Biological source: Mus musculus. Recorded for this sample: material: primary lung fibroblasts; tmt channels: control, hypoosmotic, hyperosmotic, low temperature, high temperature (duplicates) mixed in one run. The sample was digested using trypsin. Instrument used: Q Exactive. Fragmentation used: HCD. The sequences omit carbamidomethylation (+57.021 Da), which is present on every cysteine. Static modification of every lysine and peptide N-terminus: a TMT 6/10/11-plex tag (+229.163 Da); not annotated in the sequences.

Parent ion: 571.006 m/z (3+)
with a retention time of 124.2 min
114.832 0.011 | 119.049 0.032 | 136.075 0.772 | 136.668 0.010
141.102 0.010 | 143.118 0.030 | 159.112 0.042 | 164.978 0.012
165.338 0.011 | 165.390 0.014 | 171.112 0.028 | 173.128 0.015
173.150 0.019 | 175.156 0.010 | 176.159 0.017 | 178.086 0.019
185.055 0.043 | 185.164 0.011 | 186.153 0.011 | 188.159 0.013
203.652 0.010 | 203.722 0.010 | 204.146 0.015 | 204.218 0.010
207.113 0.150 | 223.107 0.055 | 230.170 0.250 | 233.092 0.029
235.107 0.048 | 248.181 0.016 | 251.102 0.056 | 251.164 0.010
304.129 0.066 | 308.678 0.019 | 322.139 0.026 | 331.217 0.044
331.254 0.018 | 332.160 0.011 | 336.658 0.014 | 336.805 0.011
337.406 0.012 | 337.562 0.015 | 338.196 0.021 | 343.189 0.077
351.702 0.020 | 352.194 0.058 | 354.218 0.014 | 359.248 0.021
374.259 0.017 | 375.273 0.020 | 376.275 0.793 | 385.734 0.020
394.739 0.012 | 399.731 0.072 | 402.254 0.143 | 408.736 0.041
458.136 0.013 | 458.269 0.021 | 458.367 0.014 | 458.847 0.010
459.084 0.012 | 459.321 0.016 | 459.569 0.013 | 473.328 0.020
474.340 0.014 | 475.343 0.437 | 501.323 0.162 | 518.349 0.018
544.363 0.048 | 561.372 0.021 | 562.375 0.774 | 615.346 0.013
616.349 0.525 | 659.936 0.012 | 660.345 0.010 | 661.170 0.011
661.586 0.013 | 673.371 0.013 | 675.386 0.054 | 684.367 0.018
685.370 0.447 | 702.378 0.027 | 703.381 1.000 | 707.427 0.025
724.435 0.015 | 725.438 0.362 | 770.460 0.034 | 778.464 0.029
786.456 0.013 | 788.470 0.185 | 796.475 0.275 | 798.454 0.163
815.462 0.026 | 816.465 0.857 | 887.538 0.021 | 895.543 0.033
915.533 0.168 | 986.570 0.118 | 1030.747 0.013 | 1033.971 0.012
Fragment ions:
376.275  y1
475.343  y2
562.375  y3
725.438  y4
796.475  y5
895.543  y6
331.217  b1
402.254  b2
501.323  b3
616.349  b4
703.381  b5
816.465  b6
915.533  b7
986.570  b8
359.248  y1-17
544.363  y3-18
707.427  y4-18
354.218  y4-18^2+
778.464  y5-18
685.370  b5-18
798.454  b6-18
374.259  a2
473.328  a3
675.386  a5
788.470  a6
887.538  a7
143.118  int AV-28
171.112  int AV
207.113  int AY-28
223.107  int YS-28
233.092  int YS-18
235.107  int AY
251.102  int YS
304.129  int AYS-18
322.139  int AYS
136.075  immonium Y
230.170  intact tag
Sequences that fit:
1. TAVDSLVAYSVK (very strong)
PTMs: only the fixed ones
From protein: Cytoskeleton-associated protein 4 (Ckap4, Q8BMK4)
Organism: Mus musculus
Order not fixed by the main ion series: none